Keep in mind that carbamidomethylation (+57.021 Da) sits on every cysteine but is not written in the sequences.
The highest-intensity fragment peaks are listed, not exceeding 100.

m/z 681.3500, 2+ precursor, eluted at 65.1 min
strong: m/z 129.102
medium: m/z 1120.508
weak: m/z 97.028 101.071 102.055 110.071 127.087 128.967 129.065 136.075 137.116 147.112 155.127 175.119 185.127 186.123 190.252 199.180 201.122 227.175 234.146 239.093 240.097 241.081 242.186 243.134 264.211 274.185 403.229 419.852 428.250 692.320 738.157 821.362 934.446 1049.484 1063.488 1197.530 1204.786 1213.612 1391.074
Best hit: LKGELESSDQ(deam)VR [high, 99%]
Mods: deamidation on Q10; Molecular formula: C56H96N16O23; Calculated monoisotopic mass: 1360.6834 Da; From protein: Ribosome-binding protein 1 (RRBP1, Q9P2E9); Residues: 1184-1195; Observed mass: 1360.685 Da; Residues the ladder does not order: L1-K2, S7-D9
Assigned peaks: 175.12: y1, 274.19: y2, 403.23: y3, 692.32: y6, 821.36: y7, 934.45: y8, 1063.49: y9, 1120.51: y10, 242.19: b2, 428.25: b4, 102.06: imm(E)

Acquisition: The biological source of the sample is Homo sapiens. Recorded for this sample: material: eutopic endometrial stromal cells; clinical group: control (no endometriosis); method: SILAC spike-in standard, Q Exactive LC-MS/MS. Peptides were generated by digestion with trypsin. Peptide fragmentation: HCD.